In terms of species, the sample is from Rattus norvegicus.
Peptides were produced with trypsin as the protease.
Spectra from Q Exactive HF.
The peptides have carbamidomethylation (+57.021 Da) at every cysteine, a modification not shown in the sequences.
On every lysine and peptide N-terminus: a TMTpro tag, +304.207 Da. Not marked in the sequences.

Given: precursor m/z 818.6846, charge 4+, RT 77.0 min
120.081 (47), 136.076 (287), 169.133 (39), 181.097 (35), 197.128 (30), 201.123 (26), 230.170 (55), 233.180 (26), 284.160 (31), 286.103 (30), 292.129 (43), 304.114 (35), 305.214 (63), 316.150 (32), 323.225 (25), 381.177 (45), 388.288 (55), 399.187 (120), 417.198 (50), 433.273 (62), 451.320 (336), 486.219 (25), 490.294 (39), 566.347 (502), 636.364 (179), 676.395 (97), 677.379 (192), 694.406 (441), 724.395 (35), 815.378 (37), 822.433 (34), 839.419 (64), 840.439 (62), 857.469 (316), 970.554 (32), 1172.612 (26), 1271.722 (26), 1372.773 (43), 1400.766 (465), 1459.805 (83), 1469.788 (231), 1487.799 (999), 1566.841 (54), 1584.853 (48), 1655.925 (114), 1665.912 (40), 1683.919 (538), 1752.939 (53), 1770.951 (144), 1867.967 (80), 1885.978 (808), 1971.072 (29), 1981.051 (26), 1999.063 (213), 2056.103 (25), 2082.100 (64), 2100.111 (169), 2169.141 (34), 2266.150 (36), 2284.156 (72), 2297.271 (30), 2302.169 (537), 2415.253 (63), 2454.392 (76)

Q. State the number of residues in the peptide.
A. Length: 21 residues.

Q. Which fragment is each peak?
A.
  451.32 y1+
  566.35 y2+
  694.41 y3+
  857.47 y4+
  970.55 y5+
  1172.61 y7+
  433.27 b1+
  490.29 b2+
  724.40 b4+
  839.42 b5+
  1271.72 b6+
  636.36 b6++
  1400.77 b7+
  1487.80 b8+
  1584.85 b9+
  1683.92 b10+
  1770.95 b11+
  1885.98 b12+
  1999.06 b13+
  2100.11 b14+
  2302.17 b16+
  2415.25 b17+
  676.40 y3-H2O+
  677.38 y3-NH3+
  840.44 y4-NH3+
  1469.79 b8-H2O+
  1566.84 b9-H2O+
  1665.91 b10-H2O+
  1752.94 b11-H2O+
  1867.97 b12-H2O+
  1981.05 b13-H2O+
  2082.10 b14-H2O+
  2169.14 b15-H2O+
  2284.16 b16-H2O+
  1372.77 a7+
  1459.81 a8+
  1655.93 a10+
  1971.07 a13+
  169.13 int(PV-CO)
  197.13 int(PV)
  284.16 int(SPV)
  286.10 int(TSD-H2O)
  292.13 int(YQ)
  304.11 int(TSD)
  316.15 int(SDL)
  399.19 int(PVSD)
  417.20 int(SDLT)
  120.08 immonium F
  136.08 immonium Y
  305.21 tag ion

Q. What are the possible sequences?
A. QGFSDKESPVSDLTSDLYQDK
How sure: almost certain

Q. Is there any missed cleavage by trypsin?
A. 1 (after K6).

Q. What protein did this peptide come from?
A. Microtubule-associated protein 1B (Map1b, P15205), residues 1429 to 1449.

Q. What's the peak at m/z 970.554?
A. At m/z 970.554: y5+, corresponding to the last 5 residues (LYQDK), charge 1+.

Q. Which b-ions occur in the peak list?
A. b1, b2, b4, b5, b6, b7, b8, b9, b10, b11, b12, b13, b14, b16 and b17.